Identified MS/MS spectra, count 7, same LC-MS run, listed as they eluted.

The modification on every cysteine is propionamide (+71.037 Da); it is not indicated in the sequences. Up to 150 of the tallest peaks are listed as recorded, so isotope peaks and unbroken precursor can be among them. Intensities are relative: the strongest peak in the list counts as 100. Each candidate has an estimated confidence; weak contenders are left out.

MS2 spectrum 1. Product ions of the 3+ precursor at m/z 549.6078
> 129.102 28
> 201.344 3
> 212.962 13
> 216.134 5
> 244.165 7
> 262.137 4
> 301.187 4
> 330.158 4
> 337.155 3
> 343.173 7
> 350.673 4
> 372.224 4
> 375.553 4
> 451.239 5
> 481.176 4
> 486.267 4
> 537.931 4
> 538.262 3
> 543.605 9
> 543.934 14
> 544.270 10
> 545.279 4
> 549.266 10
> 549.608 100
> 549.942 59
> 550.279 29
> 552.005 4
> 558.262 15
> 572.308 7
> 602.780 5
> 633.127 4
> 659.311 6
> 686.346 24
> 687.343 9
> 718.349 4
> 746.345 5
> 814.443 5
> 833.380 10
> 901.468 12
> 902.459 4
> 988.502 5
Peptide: RADTNTSSKNEAAGPK
Chance of being right: 99%
Calculated monoisotopic mass: 1645.8020 Da; Mass error: -0.2 ppm; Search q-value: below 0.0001
Annotated peaks:
ion	m/z
y1-H2O	129.102
internal SK	216.134
y2	244.165
y3	301.187
b6²⁺	330.158
b3	343.173
y4	372.224
y9²⁺	451.239
prec-H2O³⁺	543.605
prec-NH3³⁺	543.934
prec-NH3³⁺ 13C	544.270
prec³⁺	549.608
prec³⁺ 13C	549.942
prec³⁺ 13C2	550.279
b5	558.262
y6	572.308
b11²⁺	602.780
b6	659.311
y7	686.346
y7 13C	687.343
a7	718.349
b7	746.345
y8	814.443
b8	833.380
y9	901.468
y10	988.502

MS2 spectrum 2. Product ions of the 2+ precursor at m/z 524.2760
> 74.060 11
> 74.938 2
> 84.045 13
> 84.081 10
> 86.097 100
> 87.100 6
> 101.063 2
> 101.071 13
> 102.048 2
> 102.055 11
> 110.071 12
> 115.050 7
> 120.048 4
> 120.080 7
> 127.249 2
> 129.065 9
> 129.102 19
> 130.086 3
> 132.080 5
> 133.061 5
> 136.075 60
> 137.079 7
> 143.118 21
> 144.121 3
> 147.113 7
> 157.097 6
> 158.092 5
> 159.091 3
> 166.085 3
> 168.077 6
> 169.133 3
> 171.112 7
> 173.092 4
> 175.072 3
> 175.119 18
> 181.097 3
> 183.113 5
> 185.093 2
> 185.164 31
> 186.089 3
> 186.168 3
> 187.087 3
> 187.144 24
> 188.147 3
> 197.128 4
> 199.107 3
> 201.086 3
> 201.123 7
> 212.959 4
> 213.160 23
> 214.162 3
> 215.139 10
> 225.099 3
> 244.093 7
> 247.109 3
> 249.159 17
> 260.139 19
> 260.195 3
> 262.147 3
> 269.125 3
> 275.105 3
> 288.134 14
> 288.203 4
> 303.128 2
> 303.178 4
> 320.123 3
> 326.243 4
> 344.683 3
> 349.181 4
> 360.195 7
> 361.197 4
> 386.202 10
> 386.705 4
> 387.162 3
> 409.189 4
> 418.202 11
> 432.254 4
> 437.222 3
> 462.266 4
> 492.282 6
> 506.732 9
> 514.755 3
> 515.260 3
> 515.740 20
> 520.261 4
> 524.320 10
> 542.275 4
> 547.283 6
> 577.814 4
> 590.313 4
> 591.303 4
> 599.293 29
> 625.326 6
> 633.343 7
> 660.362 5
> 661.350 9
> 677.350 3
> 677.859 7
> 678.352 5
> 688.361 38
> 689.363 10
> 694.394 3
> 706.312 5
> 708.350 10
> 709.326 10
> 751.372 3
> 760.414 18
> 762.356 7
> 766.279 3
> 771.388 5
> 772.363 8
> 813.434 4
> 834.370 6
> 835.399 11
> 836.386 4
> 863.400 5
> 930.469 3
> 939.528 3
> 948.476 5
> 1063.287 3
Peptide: LVM[Oxidation]PELSSR
Chance of being right: 90%
Calculated monoisotopic mass: 1046.5430 Da; Mass error: -5.3 ppm; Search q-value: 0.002
Annotated peaks:
ion	m/z
imm. E-H2O	84.045
imm. L/I	86.097
imm. L/I 13C	87.100
imm. E	102.055
y1-NH3	158.092
y1	175.119
a2	185.164
a2 13C	186.168
b2	213.160
b2 13C	214.162
y2	262.147
y6²⁺	344.683
y3	349.181
b3	360.195
y7-CH4SO²⁺	386.202
y7-CH4SO²⁺ 13C	386.705
y7²⁺	418.202
y4	462.266
prec-CH4SO²⁺	492.282
y5	591.303
y6	688.361
y6 13C	689.363
y7	835.399

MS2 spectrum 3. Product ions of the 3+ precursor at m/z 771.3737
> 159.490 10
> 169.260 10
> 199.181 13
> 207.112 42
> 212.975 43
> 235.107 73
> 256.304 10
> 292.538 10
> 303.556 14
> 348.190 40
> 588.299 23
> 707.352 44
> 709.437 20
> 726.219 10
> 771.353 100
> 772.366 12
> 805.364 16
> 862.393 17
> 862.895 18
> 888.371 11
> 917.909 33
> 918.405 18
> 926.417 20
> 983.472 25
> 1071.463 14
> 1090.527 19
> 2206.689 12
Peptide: AYLLQNFNEEGSTEKPSQEK
Chance of being right: 90%
Calculated monoisotopic mass: 2311.0968 Da; Mass error: +1.1 ppm; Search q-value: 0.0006
Annotated peaks:
ion	m/z
a2	207.112
b2	235.107
b3	348.190
y5	588.299
y14²⁺	805.364
y15²⁺	862.393
y15²⁺ 13C	862.895
y16-NH3²⁺	917.909
y16-NH3²⁺ 13C	918.405
y16²⁺	926.417
y10	1090.527

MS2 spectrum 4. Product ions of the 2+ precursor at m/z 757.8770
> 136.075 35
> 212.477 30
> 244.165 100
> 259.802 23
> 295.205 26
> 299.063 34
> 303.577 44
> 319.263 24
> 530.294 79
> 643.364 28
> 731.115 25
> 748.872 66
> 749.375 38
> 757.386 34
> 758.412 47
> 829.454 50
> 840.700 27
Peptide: QAEEDLWISAQPK
Chance of being right: 90%
Calculated monoisotopic mass: 1513.7413 Da; Mass error: -1.2 ppm; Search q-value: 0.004
Annotated peaks:
ion	m/z
y2	244.165
y5	530.294
prec-H2O²⁺	748.872
prec-H2O²⁺ 13C	749.375
y7	829.454

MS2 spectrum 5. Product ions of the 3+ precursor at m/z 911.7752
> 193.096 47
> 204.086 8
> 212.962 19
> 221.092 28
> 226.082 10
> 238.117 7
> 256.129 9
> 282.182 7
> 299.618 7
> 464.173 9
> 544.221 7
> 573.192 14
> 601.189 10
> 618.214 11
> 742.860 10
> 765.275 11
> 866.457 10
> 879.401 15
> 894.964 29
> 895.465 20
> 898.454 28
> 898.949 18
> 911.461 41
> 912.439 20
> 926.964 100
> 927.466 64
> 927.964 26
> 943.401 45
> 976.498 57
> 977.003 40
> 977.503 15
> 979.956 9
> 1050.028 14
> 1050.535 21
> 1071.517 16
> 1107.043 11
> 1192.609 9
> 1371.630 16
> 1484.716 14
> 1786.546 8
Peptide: GYENGNFVGPTIISNVKPNM[Oxidation]TCYK
Chance of being right: 99%
Calculated monoisotopic mass: 2732.2938 Da; Mass error: +3.6 ppm; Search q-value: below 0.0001
Annotated peaks:
ion	m/z
a2	193.096
b2	221.092
internal GPT-H2O	238.117
internal GPT	256.129
b4	464.173
b6-NH3	618.214
y12²⁺	742.860
b7-NH3	765.275
y15-CH4SO²⁺	866.457
y7-CH4SO	879.401
y16-CH4SO²⁺	894.964
y16-CH4SO²⁺ 13C	895.465
y15²⁺	898.454
y15²⁺ 13C	898.949
y16²⁺	926.964
y16²⁺ 13C	927.466
y16²⁺ 13C2	927.964
y7	943.401
y17²⁺	976.498
y17²⁺ 13C	977.003
y17²⁺ 13C2	977.503
y18²⁺	1050.028
y18²⁺ 13C	1050.535
y19²⁺	1107.043
y11	1371.630
y12	1484.716

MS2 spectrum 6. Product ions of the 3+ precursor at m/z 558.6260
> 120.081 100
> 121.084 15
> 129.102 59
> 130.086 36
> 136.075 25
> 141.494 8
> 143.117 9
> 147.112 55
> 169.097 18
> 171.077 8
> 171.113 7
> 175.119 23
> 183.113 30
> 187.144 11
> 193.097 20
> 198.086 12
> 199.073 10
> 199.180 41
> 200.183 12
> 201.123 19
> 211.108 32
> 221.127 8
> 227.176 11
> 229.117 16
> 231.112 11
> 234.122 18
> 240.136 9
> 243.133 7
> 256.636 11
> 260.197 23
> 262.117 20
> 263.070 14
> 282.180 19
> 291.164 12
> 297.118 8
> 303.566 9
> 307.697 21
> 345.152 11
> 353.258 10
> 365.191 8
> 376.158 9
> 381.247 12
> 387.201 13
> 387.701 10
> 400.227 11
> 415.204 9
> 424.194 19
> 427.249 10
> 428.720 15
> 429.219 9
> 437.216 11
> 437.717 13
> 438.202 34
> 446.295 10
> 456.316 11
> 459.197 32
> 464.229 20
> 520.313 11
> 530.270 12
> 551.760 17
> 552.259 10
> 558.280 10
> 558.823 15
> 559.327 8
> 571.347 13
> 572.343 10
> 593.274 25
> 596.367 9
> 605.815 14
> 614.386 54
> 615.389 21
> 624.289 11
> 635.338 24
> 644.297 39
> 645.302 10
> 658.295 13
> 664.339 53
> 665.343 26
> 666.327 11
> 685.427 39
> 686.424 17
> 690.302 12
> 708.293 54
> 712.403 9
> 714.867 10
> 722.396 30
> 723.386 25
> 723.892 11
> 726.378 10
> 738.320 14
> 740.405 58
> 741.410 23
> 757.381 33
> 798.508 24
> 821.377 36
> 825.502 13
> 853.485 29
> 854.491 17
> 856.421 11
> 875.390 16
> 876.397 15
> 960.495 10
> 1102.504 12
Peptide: EFRPPLILDEAM[Oxidation]AR
Chance of being right: 99%
Calculated monoisotopic mass: 1672.8607 Da; Mass error: -2.7 ppm; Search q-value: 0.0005
Annotated peaks:
ion	m/z
imm. F	120.081
imm. F 13C	121.084
y1	175.119
b4-H2O²⁺	256.636
y3-NH3	376.158
y4-CH4SO	400.227
b3-H2O	415.204
b7²⁺	427.249
y4	464.229
b4	530.270
y5	593.274
b10²⁺	605.815
y6-CH4SO	644.297
y6-CH4SO 13C	645.302
y6	708.293
b12²⁺	714.867
b6-H2O	722.396
b6-NH3	723.386
b6	740.405
b6 13C	741.410
y7-CH4SO	757.381
y7	821.377
b7	853.485
b7 13C	854.491

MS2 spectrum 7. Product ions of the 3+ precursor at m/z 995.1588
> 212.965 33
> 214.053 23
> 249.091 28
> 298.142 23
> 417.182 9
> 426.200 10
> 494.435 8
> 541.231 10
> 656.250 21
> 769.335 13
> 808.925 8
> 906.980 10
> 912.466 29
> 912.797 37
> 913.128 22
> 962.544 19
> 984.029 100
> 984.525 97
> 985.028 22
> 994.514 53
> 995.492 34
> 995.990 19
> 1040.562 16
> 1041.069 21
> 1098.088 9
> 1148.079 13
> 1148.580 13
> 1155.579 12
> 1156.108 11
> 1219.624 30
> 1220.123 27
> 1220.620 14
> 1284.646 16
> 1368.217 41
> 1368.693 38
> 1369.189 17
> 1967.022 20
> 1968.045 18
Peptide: TM[Oxidation]PAEGADDIPGPVTWEPRPENSIFLK
Chance of being right: 90%
Calculated monoisotopic mass: 2982.4433 Da; Mass error: +3.8 ppm; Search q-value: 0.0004
Annotated peaks:
ion	m/z
b2	249.091
internal PAE	298.142
b4	417.182
internal PAEGA	426.200
y13²⁺	808.925
y15²⁺	906.980
y25³⁺	912.466
y25³⁺ 13C	912.797
y25³⁺ 13C2	913.128
y17²⁺	984.029
y17²⁺ 13C	984.525
y17²⁺ 13C2	985.028
y18²⁺	1040.562
y18²⁺ 13C	1041.069
y19²⁺	1098.088
y20²⁺	1155.579
y22²⁺	1219.624
y22²⁺ 13C	1220.123
y22²⁺ 13C2	1220.620
y17	1967.022

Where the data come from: The sample derives from Bos taurus. Sample details: strain: German Holstein; material: kidney cortex and medulla; medium: total mixed ration, 15% crude protein. The sample was digested using trypsin. The mass spectrometer was Q Exactive HF.